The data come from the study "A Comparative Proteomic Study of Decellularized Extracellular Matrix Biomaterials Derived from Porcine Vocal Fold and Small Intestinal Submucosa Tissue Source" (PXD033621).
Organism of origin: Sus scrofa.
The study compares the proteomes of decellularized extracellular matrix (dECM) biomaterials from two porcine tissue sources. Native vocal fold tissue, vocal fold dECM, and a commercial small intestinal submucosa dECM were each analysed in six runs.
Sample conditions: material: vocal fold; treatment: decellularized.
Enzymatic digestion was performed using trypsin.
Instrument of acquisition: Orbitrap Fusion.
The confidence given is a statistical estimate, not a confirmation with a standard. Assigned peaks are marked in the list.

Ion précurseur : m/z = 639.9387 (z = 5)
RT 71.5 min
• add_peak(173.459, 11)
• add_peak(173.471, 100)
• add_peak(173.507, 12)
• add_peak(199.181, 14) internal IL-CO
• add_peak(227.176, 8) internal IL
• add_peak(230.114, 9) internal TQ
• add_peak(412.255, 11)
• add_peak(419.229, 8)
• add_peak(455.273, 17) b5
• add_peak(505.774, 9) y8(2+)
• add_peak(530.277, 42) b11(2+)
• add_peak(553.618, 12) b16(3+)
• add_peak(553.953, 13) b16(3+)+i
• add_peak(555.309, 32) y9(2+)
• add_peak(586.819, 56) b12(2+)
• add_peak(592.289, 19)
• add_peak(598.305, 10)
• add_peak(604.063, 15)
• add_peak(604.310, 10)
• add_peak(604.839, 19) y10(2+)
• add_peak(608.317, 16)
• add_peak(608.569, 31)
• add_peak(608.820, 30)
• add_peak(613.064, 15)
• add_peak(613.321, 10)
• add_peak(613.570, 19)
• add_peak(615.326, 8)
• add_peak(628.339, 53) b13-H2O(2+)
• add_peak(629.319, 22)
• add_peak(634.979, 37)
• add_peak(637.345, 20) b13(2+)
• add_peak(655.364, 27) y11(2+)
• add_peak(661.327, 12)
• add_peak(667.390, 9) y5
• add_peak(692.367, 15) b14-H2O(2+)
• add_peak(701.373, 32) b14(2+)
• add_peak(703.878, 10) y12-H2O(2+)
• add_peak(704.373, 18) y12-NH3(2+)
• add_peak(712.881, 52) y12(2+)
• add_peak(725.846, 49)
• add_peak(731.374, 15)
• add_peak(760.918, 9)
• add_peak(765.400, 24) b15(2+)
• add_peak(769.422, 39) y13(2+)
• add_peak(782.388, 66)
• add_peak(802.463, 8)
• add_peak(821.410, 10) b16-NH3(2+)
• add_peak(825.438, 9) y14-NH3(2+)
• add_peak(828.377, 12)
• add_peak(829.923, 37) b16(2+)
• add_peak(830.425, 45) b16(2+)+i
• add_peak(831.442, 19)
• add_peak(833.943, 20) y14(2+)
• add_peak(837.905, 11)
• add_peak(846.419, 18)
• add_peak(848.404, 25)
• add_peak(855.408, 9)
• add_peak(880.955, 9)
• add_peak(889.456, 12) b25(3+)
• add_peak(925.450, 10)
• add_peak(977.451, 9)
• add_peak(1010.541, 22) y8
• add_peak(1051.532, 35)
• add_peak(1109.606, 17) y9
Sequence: RGAGIPGQHGQITQQELDTVVNTQHEILR (confidence 0.99)
Modified residues: none; Molecular formula: C135H223N45O45; Intensity explained: 50%; Residues the ladder does not order: R1-I5, P6-Q11, N22-Q24, E26-R29